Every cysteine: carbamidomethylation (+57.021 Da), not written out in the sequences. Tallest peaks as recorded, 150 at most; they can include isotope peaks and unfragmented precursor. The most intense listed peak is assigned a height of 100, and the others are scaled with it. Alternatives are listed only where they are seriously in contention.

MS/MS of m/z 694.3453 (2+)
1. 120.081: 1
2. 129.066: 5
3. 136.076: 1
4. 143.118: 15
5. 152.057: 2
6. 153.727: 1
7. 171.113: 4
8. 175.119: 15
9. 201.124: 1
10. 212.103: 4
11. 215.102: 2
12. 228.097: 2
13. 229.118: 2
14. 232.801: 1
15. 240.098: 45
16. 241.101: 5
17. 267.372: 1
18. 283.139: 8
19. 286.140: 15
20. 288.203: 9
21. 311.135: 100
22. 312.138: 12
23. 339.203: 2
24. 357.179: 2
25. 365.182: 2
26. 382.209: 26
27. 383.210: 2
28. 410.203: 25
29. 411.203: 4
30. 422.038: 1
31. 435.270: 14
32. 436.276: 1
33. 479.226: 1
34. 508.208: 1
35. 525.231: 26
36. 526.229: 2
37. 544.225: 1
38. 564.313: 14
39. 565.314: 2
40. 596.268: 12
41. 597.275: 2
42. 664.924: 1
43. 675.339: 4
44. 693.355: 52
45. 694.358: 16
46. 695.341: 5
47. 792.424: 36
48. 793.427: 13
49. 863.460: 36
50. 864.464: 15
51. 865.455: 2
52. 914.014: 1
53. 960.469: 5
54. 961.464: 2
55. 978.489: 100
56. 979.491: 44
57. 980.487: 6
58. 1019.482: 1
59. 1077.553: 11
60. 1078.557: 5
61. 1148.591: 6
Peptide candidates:
1. (-17.03)-QQAVDAVEEFLR (0.99)
Elemental formula: C61H94N16O21
Theoretical neutral mass: 1386.6779 Da
Share of listed intensity explained: 87%
From protein: Cytokine-like nuclear factor N-PAC (GLYR1, Q49A26)
Location: 80-91
Taxon: Homo sapiens
Observed mass: 1386.676 Da
Residues the ladder does not order: Q1-Q2, V7-E8
Ion assignments:
120.081 → imm. F
143.118 → int. AV-CO
171.113 → int. AV
175.119 → y1
201.124 → int. VE-CO
212.103 → a2
215.102 → int. VD
229.118 → int. VE
240.098 → b2
241.101 → b2 isotope
283.139 → a3
286.140 → int. AVD
288.203 → y2
311.135 → b3
312.138 → b3 isotope
357.179 → int. AVDA
382.209 → a4
383.210 → a4 isotope
410.203 → b4
411.203 → b4 isotope
435.270 → y3
436.276 → y3 isotope
508.208 → b5-NH3
525.231 → b5
564.313 → y4
565.314 → y4 isotope
596.268 → b6
597.275 → b6 isotope
675.339 → y5-H2O
792.424 → y6
793.427 → y6 isotope
863.460 → y7
864.464 → y7 isotope
960.469 → y8-H2O
961.464 → y8-H2O isotope
978.489 → y8
979.491 → y8 isotope
980.487 → y8 2nd isotope
1077.553 → y9
1078.557 → y9 isotope
1148.591 → y10

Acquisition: The sample is from Homo sapiens. The sample: run type: fraction series; strain: Hep3B; material: cells; health: hepatocellular carcinoma; method: Q Exactive, data-dependent LC-MS/MS; fraction: fraction 3. Precursor fragmentation: HCD.